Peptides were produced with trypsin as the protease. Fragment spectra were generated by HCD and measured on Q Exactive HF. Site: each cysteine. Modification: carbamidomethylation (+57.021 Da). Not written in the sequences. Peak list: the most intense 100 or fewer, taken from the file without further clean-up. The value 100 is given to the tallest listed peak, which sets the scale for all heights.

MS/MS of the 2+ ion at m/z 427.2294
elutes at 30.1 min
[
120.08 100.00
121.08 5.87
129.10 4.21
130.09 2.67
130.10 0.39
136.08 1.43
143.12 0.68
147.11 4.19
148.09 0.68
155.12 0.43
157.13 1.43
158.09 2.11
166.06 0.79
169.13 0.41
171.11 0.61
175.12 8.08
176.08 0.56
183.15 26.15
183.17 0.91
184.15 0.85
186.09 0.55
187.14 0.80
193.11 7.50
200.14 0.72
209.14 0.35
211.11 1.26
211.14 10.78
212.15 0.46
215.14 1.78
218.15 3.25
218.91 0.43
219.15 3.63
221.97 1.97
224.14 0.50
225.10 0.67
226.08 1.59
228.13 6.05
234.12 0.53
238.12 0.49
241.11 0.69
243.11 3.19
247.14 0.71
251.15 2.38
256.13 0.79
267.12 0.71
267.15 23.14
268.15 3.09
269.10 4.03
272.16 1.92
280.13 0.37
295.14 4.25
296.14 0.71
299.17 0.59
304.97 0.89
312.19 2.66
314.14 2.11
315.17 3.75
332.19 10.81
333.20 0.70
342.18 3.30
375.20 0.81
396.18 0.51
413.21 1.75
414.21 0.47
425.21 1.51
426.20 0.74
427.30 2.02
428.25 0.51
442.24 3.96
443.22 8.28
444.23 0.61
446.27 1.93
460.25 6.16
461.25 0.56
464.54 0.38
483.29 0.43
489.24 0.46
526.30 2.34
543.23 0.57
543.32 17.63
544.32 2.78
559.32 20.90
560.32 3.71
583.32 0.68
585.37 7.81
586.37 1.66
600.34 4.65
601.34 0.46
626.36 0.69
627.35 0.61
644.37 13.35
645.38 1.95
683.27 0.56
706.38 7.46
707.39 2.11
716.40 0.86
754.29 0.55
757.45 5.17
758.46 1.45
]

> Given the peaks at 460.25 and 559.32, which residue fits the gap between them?
Spacing 99.07 -> valine (V), residue mass 99.07.

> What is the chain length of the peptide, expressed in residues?
Number of residues: 7.

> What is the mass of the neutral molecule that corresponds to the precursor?
Neutral mass = 2 × (m/z − 1.00728) = 852.444 Da.

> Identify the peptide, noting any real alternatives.
  FFVQNAK - high, 99%

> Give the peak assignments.
m/z 147.11: y1
m/z 218.15: y2
m/z 332.19: y3
m/z 460.25: y4
m/z 559.32: y5
m/z 706.38: y6
m/z 295.14: b2
m/z 129.10: y1-18
m/z 130.09: y1-17
m/z 200.14: y2-18
m/z 315.17: y3-17
m/z 442.24: y4-18
m/z 443.22: y4-17
m/z 267.15: a2
m/z 158.09: internal-NA-28
m/z 186.09: internal-NA
m/z 219.15: internal-FV-28
m/z 228.13: internal-VQ
m/z 243.11: internal-QN
m/z 247.14: internal-FV
m/z 314.14: internal-QNA
m/z 342.18: internal-VQN
m/z 375.20: internal-FVQ
m/z 413.21: internal-VQNA
m/z 489.24: internal-FVQN
m/z 120.08: F immonium
m/z 121.08: F immonium isotope
m/z 268.15: a2 isotope
m/z 333.20: y3 isotope
m/z 444.23: y4-17 isotope
m/z 461.25: y4 isotope
m/z 560.32: y5 isotope
m/z 707.39: y6 isotope